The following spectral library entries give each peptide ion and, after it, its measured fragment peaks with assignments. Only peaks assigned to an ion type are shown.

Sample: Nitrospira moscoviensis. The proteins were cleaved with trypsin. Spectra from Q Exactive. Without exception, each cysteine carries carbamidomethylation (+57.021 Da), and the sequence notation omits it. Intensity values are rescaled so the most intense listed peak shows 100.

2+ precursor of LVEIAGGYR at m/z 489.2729
BEGIN PEAKS
72.081[43] "immonium V",
84.045[6] "immonium E-H2O",
86.097[100] "immonium L/I",
102.055[8] "immonium E",
136.075[23] "immonium Y",
175.118[21] "y1",
185.164[45] "a2",
213.159[22] "b2",
321.154[6] "y2-NH3",
452.222[9] "y4",
523.258[12] "y5",
636.340[8] "y6",
765.383[23] "y7"
END PEAKS
Certainty: secure

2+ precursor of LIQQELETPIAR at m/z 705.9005
BEGIN PEAKS
101.071[96] "immonium Q",
175.119[100] "y1",
199.180[93] "a2",
227.174[29] "b2",
456.290[52] "y4",
557.338[54] "y5",
583.807[52] "y10-H2O++",
686.380[64] "y6",
799.466[81] "y7",
1039.526[23] "y9-NH3",
1056.560[68] "y9"
END PEAKS
Certainty: secure

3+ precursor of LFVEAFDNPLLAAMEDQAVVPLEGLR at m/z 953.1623
BEGIN PEAKS
200.101[11] "int. QA",
229.116[6] "int. VE",
233.164[19] "a2",
244.090[7] "int. DQ",
261.090[8] "int. ME",
261.159[28] "b2",
315.128[7] "int. DQA",
324.227[6] "int. PLL",
345.223[23] "y3",
587.351[6] "y5",
684.402[100] "y6",
783.466[51] "y7",
804.393[8] "b7-H2O",
882.537[53] "y8",
936.441[18] "b8",
1064.603[6] "y10-NH3",
1081.632[14] "y10",
1146.584[12] "b10",
1196.656[17] "y11",
1325.690[11] "y12",
1456.729[10] "y13",
1598.795[7] "y15"
END PEAKS
Certainty: secure